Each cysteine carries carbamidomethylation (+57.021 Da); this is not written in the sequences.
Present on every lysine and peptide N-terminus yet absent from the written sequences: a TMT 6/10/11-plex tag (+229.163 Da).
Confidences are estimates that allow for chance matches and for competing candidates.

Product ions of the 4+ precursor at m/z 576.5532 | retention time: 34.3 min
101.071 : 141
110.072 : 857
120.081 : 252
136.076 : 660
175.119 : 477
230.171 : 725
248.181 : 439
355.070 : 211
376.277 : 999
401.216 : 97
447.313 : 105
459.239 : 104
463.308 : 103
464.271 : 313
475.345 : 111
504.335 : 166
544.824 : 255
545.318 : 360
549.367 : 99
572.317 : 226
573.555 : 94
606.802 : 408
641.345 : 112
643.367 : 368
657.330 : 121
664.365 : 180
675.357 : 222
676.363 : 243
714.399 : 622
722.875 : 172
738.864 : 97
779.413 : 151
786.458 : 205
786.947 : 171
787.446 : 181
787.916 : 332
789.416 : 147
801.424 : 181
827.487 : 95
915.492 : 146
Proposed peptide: GGDLAAIYTPDAQHCQK
Probability: 99%
Modified residues: only the fixed ones
Formula: C94[13C]8H161N25[15N]2O31S
Precursor mass error: +2.4 ppm
Matched intensity: 55%
Cleavages seen: 11 of 16
Organism: Rattus norvegicus
Residues the ladder does not order: G1-D3, P10-Q13
Peak annotations:
y_1: 376.277
y_2: 504.335
y_3: 664.365
y_4: 801.424
y_4(2+): 401.216
y_8(2+): 606.802
y_9(2+): 657.330
y_10(2+): 738.864
b_3: 459.239
b_4: 572.317
b_5: 643.367
b_6: 714.399
b_7: 827.487
imm. Q: 101.071
imm. H: 110.072
imm. Y: 136.076
intact tag: 230.171

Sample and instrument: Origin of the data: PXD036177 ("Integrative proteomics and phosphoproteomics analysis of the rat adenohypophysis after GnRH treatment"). The specimen is from Rattus norvegicus. Experimental condition: material: adenohypophysis; multiplexed conditions: negative control and GnRH (gonadorelin) treated. The digest was prepared with trypsin. Data were collected with HCD fragmentation on Q Exactive HF.